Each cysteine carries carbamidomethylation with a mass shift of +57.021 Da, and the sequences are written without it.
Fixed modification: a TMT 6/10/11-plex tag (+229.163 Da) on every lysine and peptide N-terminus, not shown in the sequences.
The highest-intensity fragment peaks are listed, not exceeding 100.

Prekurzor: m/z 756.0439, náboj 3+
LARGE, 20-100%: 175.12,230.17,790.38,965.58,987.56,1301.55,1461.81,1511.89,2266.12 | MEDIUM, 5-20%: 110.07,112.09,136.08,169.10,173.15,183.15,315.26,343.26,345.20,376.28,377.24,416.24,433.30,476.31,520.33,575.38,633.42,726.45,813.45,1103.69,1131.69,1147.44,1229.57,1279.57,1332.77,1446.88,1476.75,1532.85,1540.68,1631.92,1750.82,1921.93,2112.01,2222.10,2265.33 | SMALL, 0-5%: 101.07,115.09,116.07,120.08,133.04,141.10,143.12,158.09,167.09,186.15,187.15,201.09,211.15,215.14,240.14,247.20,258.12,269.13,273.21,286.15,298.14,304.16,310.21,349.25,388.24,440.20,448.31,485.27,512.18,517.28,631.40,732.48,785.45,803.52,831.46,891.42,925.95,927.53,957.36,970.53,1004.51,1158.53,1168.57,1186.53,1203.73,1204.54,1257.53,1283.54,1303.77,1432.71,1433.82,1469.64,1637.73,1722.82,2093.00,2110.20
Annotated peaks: y1 +R at 175.12, y2 +E at 304.16, y6 at 726.45, y9 +PAA at 965.58, y13 at 1476.75, y17++ at 925.95, y18 +A at 1921.93, b1 +D at 345.20, b2 +A at 416.24, b3 +T at 517.28, b6 +TGD at 790.38, b7 +T at 891.42, b8 +L at 1004.51, b10 +CD[Cation:Na] at 1301.55, b12 +PA at 1469.64, b13 +A at 1540.68, b14 +P at 1637.73, b15 +I at 1750.82, y1-NH3 at 158.09, y2-H2O at 286.15, b10-H2O at 1283.54, a2 at 388.24, a15 at 1722.82, p at 2266.12, int. PAA at 240.14, int. PIV at 310.21, int. TLCD[Cation:Na] at 512.18, imm(R-NH3) at 112.09, imm(C(cam)) at 133.04, tag ion at 230.17
Call: DATTGDTLCDPAAPIVLER with a sodium ion in place of a proton (+21.982 Da) (unlocalised)
Certainty: good, 90%
Other contenders: none close
Source protein: Elongation factor G (fusA, Q0K611); Location: 390-408; Protein's organism: Cupriavidus necator; Precursor neutral mass: 2265.110 Da

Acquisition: The sample originates from Cupriavidus necator H16. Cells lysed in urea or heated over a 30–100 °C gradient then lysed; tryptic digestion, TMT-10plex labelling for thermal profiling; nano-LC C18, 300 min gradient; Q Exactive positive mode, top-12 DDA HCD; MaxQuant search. Conditions of this sample: strain: H16; material: cells. For digestion, trypsin was used. What were the spectra measured on? Q Exactive. Fragments with a clear isotope pattern were recalculated as singly charged ions.